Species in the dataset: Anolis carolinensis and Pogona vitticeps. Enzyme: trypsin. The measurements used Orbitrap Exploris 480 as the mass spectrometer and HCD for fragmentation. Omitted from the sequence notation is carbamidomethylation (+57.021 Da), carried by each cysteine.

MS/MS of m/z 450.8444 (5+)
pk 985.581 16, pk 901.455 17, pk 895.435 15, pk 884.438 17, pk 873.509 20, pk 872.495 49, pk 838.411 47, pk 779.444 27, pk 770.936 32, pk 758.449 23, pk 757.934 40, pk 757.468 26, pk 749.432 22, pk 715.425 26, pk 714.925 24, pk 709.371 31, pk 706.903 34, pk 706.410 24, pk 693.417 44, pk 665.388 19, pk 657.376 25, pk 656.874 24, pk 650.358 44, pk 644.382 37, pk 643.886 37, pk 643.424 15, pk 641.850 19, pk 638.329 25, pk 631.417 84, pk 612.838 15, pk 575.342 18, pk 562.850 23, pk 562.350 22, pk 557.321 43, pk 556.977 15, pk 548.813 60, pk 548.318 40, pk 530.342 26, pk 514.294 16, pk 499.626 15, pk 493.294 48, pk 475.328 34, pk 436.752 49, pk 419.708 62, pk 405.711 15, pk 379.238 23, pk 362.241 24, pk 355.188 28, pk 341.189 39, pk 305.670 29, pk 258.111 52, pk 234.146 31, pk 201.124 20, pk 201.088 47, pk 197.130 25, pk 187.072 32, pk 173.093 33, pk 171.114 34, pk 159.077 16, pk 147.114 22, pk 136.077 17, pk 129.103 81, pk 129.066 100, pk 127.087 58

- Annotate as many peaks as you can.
  m/z 129.103: y1-H2O
m/z 147.114: y1
m/z 355.188: b7 2+
m/z 379.238: y6 2+
m/z 419.708: b8 2+
m/z 436.752: y7 2+
m/z 493.294: y8 2+
m/z 530.342: y4
m/z 548.318: y9-H2O 2+
m/z 548.813: y9-NH3 2+
m/z 557.321: y9 2+
m/z 612.838: y10-H2O 2+
m/z 638.329: b6
m/z 641.850: y11-NH3 2+
m/z 643.424: y5
m/z 650.358: y11 2+
m/z 706.903: y12 2+
m/z 709.371: b7
m/z 757.468: y6
m/z 838.411: b8
m/z 872.495: y7
m/z 985.581: y8

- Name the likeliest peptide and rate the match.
  KHADSVAELGEQIDNLQRVK
Certainty: 99%

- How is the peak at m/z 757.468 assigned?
  The annotation at m/z 757.468 is y6, which stands for the last 6 residues (NLQRVK), charge 1+.

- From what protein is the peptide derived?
  Myosin heavy chain 7B (myh7b, G1KH46, Anolis carolinensis), residues 1205 to 1224; number of other genes with the same peptide: 7.

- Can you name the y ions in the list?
  y1, y4, y5, y6, y7, y8, y9, y11 and y12.